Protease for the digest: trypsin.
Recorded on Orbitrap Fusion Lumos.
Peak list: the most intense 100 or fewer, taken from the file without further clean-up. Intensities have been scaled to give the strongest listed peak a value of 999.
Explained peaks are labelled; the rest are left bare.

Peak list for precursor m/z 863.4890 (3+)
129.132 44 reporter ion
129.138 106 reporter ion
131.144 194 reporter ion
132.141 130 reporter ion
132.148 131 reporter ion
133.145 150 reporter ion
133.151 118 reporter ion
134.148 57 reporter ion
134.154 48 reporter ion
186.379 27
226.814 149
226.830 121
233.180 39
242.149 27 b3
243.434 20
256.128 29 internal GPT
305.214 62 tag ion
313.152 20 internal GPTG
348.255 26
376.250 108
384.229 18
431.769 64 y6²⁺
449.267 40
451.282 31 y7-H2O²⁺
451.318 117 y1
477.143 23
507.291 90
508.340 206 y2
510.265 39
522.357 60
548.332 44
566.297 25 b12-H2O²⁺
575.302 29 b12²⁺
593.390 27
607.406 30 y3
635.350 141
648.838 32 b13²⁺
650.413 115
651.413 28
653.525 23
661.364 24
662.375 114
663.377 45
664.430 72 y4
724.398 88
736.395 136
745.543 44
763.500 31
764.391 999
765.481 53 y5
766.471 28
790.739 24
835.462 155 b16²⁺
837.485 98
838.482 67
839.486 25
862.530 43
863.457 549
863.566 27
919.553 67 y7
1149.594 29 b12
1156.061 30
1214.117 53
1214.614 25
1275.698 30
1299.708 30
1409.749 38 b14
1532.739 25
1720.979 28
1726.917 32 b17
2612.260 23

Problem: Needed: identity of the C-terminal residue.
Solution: K, that is, lysine.

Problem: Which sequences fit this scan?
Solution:
1. AGLADPNRPIGSFLFLGPTGVGK(tmtpro) (prob. 0.99)

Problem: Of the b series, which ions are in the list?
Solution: b3, b12, b13, b14, b16 and b17.